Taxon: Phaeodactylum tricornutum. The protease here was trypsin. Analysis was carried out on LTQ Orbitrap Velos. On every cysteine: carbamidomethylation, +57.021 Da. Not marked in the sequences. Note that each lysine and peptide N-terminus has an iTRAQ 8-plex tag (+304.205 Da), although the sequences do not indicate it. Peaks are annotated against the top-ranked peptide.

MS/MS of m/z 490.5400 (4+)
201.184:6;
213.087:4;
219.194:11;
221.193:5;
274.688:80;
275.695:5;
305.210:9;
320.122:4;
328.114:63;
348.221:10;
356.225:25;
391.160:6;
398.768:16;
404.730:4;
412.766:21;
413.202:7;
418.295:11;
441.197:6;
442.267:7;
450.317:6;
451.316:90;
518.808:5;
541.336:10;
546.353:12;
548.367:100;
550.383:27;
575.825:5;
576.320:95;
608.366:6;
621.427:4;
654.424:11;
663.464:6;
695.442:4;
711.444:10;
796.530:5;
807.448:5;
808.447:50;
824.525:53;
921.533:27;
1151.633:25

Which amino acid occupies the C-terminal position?
K, that is, lysine.

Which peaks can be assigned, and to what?
y1 = 451.32, y2 = 548.37, y2^2+ = 274.69, y3 = 695.44, y3^2+ = 348.22, b1 = 442.27, b2 = 541.34, b3 = 654.42, b4 = 711.44, b4^2+ = 356.23, b5 = 824.53, b5^2+ = 412.77, b7^2+ = 518.81, b8 = 1151.63, b8^2+ = 576.32, a5 = 796.53, internal PD = 213.09, internal PDD = 328.11, internal IPDD = 441.20, intact tag = 305.21

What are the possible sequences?
HVIGIPDDIFPK [0.99]